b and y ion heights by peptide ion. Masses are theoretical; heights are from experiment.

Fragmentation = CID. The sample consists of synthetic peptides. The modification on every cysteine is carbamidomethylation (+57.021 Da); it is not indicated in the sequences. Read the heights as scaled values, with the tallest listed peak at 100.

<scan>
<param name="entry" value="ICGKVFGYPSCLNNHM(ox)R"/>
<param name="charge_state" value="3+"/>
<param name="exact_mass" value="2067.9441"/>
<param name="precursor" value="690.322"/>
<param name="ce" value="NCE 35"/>
<mass_to_charge>230.1103 230.1228 274.1220 287.1317 322.1544 331.1435 344.1532 353.1913 459.2133 459.2384 463.2336 480.7105 511.7600 524.2266 555.2761 558.3068 572.7529 573.2562 635.2914 654.2846 682.7953 705.3752 756.3295 762.3967 800.3832 805.8638 805.8763 869.9113 874.4058 898.4220 925.4600 960.4138 978.4373 1022.5128 1047.4458 1109.5448 1144.4987 1269.5754 1307.5620 1364.5834 1382.6595 1511.6519 1610.7202 1610.7454</mass_to_charge>
<y>4 4 13 2 7 6 5 14 14 14 7 11 10 11 16 28 41 46 31 48 93 16 70 11 23 29 29 20 14 100 35 8 12 4 8 7 17 1 1 1 1 1 1 1</y>
<assignment>"y3(2+)" "b4(2+)" "b2" "y4(2+)" "y2" "b3" "y5(2+)" "b6(2+)" "y3" "b4" "b8(2+)" "y7(2+)" "b9(2+)" "y8(2+)" "b10(2+)" "b5" "y9(2+)" "y4" "b11(2+)" "y10(2+)" "y11(2+)" "b6" "y12(2+)" "b7" "y6" "y13(2+)" "b14(2+)" "y14(2+)" "b15(2+)" "y15(2+)" "b8" "y7" "y16(2+)" "b9" "y8" "b10" "y9" "b11" "y10" "y11" "b12" "y12" "y13" "b14"</assignment>
</scan>

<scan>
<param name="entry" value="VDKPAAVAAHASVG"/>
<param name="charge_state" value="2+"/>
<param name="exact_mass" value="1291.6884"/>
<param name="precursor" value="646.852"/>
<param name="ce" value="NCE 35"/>
<mass_to_charge>215.1026 262.1397 333.1768 341.2001 343.1976 356.1928 412.2372 427.2299 440.2504 470.2358 475.7563 480.7667 511.2875 516.2853 539.8038 541.2729 559.8013 582.3246 597.3173 609.3355 612.3100 681.3930 711.3784 752.4301 782.4155 823.4672 853.4526 950.5054 960.5261 1031.5632 1078.6003 1118.5953 1193.6273</mass_to_charge>
<y>1 1 2 1 5 1 1 1 2 9 3 11 5 30 47 12 49 13 6 56 24 21 12 10 7 12 5 100 9 5 1 2 1</y>
<assignment>"b2" "y3" "y4" "b7(2+)" "b3" "y8(2+)" "b9(2+)" "y10(2+)" "b4" "y5" "y11(2+)" "b10(2+)" "b5" "b11(2+)" "y12(2+)" "y6" "b12(2+)" "b6" "y13(2+)" "b13(2+)" "y7" "b7" "y8" "b8" "y9" "b9" "y10" "y11" "b10" "b11" "y12" "b12" "y13"</assignment>
</scan>

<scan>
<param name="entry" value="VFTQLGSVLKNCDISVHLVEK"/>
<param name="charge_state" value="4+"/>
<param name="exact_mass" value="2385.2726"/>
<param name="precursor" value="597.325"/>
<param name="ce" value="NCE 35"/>
<mass_to_charge>188.1155 209.1271 242.1499 247.1441 271.1606 276.1554 308.8553 313.1870 347.1976 348.1918 362.7213 375.2238 400.5411 406.2372 438.5555 462.7793 476.2504 481.2538 488.3079 518.9485 520.2928 537.3213 551.9713 599.9891 600.3081 625.3668 646.3559 657.3295 671.3593 704.3821 721.3770 724.4352 731.8716 733.3879 747.3963 777.9191 788.4136 811.4672 827.4532 832.4564 870.9693 881.4638 899.4800 924.5513 945.5404 949.9933 1020.0513 1039.5782 1056.0696 1073.6354 1120.5908 1187.6783 1199.6089 1313.6519</mass_to_charge>
<y>1 1 1 41 1 3 1 10 2 5 6 5 1 12 5 100 5 9 10 9 9 3 8 17 17 21 2 26 3 1 18 21 20 7 7 16 2 27 6 3 4 1 15 4 2 1 1 2 1 1 1 1 1 1</y>
<assignment>"y3(2+)" "y5(3+)" "y6(3+)" "b2" "y7(3+)" "y2" "y8(3+)" "y5(2+)" "y9(3+)" "b3" "y6(2+)" "y3" "y10(3+)" "y7(2+)" "y11(3+)" "y8(2+)" "b4" "y12(3+)" "y4" "y13(3+)" "y9(2+)" "b10(2+)" "y14(3+)" "y16(3+)" "y10(2+)" "y5" "b6" "y11(2+)" "b18(3+)" "b19(3+)" "y12(2+)" "y6" "b13(2+)" "b7" "b20(3+)" "y13(2+)" "b14(2+)" "y7" "y14(2+)" "b8" "y15(2+)" "b16(2+)" "y16(2+)" "y8" "b9" "b17(2+)" "y18(2+)" "y9" "b19(2+)" "b10" "b20(2+)" "b11" "y10" "y11"</assignment>
</scan>

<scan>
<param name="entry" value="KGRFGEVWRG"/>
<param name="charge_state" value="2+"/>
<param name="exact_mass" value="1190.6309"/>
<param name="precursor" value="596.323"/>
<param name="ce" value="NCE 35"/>
<mass_to_charge>186.1237 232.1404 338.1823 342.2248 352.1797 387.7165 418.2197 480.7561 489.2932 503.7645 517.2881 532.2752 546.3147 558.8067 646.3307 675.3573 703.3522 774.4257 850.4206 960.5050 1006.5217 1063.5432 1116.6061</mass_to_charge>
<y>3 2 1 8 1 2 5 13 24 25 33 18 9 100 3 28 12 10 31 8 1 4 1</y>
<assignment>"b2" "y2" "b6(2+)" "b3" "y6(2+)" "b7(2+)" "y3" "b8(2+)" "b4" "y8(2+)" "y4" "y9(2+)" "b5" "b9(2+)" "y5" "b6" "y6" "b7" "y7" "b8" "y8" "y9" "b9"</assignment>
</scan>

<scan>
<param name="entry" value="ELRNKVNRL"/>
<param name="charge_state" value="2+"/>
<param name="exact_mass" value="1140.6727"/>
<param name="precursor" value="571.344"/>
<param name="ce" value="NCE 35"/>
<mass_to_charge>243.1339 288.2030 321.1901 372.2298 399.2350 402.2459 450.2803 501.3144 505.7963 506.8224 513.2780 629.4093 641.3729 740.4413 743.4523 854.4843 899.5533</mass_to_charge>
<y>1 1 1 1 3 2 15 2 42 100 2 4 1 1 8 1 1</y>
<assignment>"b2" "y2" "b5(2+)" "y6(2+)" "b3" "y3" "y7(2+)" "y4" "b8(2+)" "y8(2+)" "b4" "y5" "b5" "b6" "y6" "b7" "y7"</assignment>
</scan>

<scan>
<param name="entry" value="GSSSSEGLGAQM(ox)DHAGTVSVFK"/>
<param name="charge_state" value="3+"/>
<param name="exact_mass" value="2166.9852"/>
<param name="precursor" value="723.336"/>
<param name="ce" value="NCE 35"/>
<mass_to_charge>232.0928 290.1787 294.1812 319.1248 369.2133 393.2496 406.1569 473.2613 480.2816 530.7747 535.1995 579.3501 592.2209 604.2924 668.3217 680.3978 680.7753 703.8403 705.3050 716.2939 732.3510 737.4192 762.3264 788.8931 795.3284 808.4564 817.4037 833.3635 844.8627 888.3787 925.4411 937.9129 945.5153 961.4221 1011.4471 1055.9891 1060.5422 1108.4575 1207.5776 1223.4845 1335.6361 1360.5433 1463.6947 1488.6019</mass_to_charge>
<y>1 1 2 1 1 1 1 1 2 1 5 1 3 4 13 2 2 27 33 1 78 3 3 21 1 4 100 3 1 1 42 1 2 3 1 1 1 1 1 1 1 1 1 1</y>
<assignment>"b3" "y5(2+)" "y2" "b4" "y7(2+)" "y3" "b5" "y9(2+)" "y4" "y10(2+)" "b6" "y5" "b7" "y11(2+)" "y12(2+)" "y6" "b14(2+)" "y13(2+)" "b8" "b15(2+)" "y14(2+)" "y7" "b9" "y15(2+)" "b17(2+)" "y8" "y16(2+)" "b10" "b18(2+)" "b19(2+)" "y18(2+)" "b20(2+)" "y9" "b11" "b21(2+)" "y21(2+)" "y10" "b12" "y11" "b13" "y12" "b14" "y14" "b16"</assignment>
</scan>

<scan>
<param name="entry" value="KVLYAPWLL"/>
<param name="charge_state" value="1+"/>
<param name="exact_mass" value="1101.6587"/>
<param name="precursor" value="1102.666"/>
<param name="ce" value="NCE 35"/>
<mass_to_charge>341.2547 431.2653 504.3181 528.3181 575.3552 599.3552 672.4079 762.4185 858.4872 875.5026 971.5713 974.5710</mass_to_charge>
<y>1 1 1 13 37 9 2 3 14 2 100 1</y>
<assignment>"b3" "y3" "b4" "y4" "b5" "y5" "b6" "y6" "b7" "y7" "b8" "y8"</assignment>
</scan>